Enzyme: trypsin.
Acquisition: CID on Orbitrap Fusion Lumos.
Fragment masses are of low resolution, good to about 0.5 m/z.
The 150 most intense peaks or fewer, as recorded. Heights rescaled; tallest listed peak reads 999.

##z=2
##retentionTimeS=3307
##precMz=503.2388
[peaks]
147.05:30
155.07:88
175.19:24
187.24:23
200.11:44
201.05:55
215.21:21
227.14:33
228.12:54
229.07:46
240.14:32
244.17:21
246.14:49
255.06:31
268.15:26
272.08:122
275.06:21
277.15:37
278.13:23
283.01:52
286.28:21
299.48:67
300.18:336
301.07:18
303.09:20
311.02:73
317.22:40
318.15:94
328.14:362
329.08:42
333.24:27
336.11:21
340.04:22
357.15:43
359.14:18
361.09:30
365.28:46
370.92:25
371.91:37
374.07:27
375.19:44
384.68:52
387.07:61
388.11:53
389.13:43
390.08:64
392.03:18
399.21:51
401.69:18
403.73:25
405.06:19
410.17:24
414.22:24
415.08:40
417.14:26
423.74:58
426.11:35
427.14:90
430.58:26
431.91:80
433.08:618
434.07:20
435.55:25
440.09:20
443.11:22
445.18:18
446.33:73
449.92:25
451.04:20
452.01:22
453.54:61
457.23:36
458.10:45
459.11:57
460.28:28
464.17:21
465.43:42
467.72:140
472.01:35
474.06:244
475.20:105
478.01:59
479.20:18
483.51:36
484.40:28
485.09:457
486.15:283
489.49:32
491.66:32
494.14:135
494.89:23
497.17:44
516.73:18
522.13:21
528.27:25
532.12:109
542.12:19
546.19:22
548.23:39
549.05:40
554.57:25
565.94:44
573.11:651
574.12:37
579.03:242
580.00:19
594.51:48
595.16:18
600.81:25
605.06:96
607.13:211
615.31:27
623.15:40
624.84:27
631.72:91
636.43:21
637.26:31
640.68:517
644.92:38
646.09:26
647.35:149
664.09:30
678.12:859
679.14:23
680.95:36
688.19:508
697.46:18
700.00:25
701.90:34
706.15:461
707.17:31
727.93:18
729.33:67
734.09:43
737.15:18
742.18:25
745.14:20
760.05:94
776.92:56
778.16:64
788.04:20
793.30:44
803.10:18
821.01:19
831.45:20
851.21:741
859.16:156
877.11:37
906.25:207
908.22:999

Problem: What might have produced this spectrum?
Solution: PGYDVC(nem)VK
Certainty: near certain, 99%

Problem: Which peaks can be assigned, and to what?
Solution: y1 147.05, b2 155.07, b3 318.15, b4 433.08, b4 13C 434.07, y3 474.06, y3 13C 475.20, p-H2O(2+) 494.14, b5 532.12, y4 573.11, y4 13C 574.12, y5 688.19, b6 760.05, y6 851.21, b7 859.16, y7 908.22

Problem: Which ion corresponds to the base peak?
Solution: Ion y7 is the peak at m/z 908.22: the last 7 residues (GYDVCVK), charge 1+.

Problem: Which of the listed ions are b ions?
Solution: b2, b3, b4, b5, b6 and b7.

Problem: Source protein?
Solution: Mucin-2 (Muc2, Q80Z19), residues 4202 to 4209 (shared; other genes: 1).